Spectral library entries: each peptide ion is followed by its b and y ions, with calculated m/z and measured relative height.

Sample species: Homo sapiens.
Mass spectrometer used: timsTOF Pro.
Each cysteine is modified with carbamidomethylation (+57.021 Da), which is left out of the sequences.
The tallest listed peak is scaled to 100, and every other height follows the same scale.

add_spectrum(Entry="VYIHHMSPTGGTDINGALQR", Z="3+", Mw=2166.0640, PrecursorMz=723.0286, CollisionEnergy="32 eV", ms2={303.178: (62, "y2"), 376.223: (65, "b3"), 416.262: (31, "y3"), 513.282: (75, "b4"), 544.320: (50, "y5"), 551.286: (53, "y11(2+)"), 562.271: (100, "b10(2+)"), 590.782: (67, "b11(2+)"), 641.306: (68, "b12(2+)"), 650.336: (50, "y13(2+)"), 650.341: (66, "b5"), 658.363: (87, "y6"), 693.852: (66, "y14(2+)"), 698.819: (68, "b13(2+)"), 755.361: (75, "b14(2+)"), 759.372: (36, "y15(2+)"), 771.447: (51, "y7"), 781.381: (60, "b6"), 812.383: (31, "b15(2+)"), 868.413: (41, "b7"), 886.474: (27, "y8"), 952.973: (51, "y18(2+)"), 987.522: (34, "y9"), 996.983: (71, "b19(2+)"), 1044.543: (45, "y10"), 1066.514: (36, "b9"), 1101.565: (29, "y11"), 1123.535: (38, "b10"), 1180.557: (40, "b11"), 1281.604: (57, "b12"), 1396.631: (30, "b13")})

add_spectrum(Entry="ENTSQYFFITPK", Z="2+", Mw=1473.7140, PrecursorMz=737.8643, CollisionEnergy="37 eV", ms2={244.166: (60, "y2"), 345.213: (65, "y3"), 605.366: (70, "y5"), 752.434: (39, "y6"), 870.363: (100, "b7"), 915.497: (57, "y7"), 1043.556: (9, "y8")})

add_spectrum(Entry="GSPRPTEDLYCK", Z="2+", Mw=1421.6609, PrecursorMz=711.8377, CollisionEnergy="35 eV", ms2={307.143: (60, "y2"), 398.215: (100, "b4"), 583.291: (27, "y4"), 698.318: (46, "y5"), 840.385: (56, "b8"), 953.469: (51, "b9"), 1025.461: (42, "y8"), 1116.532: (34, "b10")})

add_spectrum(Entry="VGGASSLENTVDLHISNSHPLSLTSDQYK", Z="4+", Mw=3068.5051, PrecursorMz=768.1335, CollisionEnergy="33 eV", ms2={438.235: (93, "y3"), 459.220: (72, "b6"), 553.262: (56, "y4"), 576.301: (83, "y10(2+)"), 644.830: (58, "y11(2+)"), 688.346: (66, "y12(2+)"), 701.346: (61, "b8"), 788.884: (65, "y14(2+)"), 854.425: (65, "y7"), 913.955: (53, "y16(2+)"), 941.457: (66, "y8"), 970.497: (75, "y17(2+)"), 1065.035: (91, "b21(2+)"), 1077.545: (100, "y19(2+)"), 1130.532: (60, "b12"), 1151.594: (10, "y10")})

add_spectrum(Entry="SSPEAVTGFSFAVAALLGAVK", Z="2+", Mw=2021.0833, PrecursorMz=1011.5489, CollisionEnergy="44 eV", ms2={472.204: (41, "b5"), 571.272: (35, "b6"), 600.408: (35, "y6"), 672.320: (70, "b7"), 729.341: (7, "b8"), 742.482: (55, "y8"), 841.551: (19, "y9"), 876.410: (66, "b9"), 963.442: (73, "b10"), 1110.510: (23, "b11"), 1146.688: (48, "y12"), 1293.757: (100, "y13"), 1350.778: (41, "y14"), 1621.931: (31, "y17")})

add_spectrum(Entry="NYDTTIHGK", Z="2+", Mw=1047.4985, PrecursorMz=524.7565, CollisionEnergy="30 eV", ms2={278.114: (16, "b2"), 341.193: (12, "y3"), 393.140: (24, "b3"), 454.277: (3, "y4"), 494.188: (8, "b4"), 555.325: (21, "y5"), 656.373: (20, "y6"), 708.320: (7, "b6"), 771.400: (100, "y7"), 845.379: (8, "b7"), 934.463: (9, "y8")})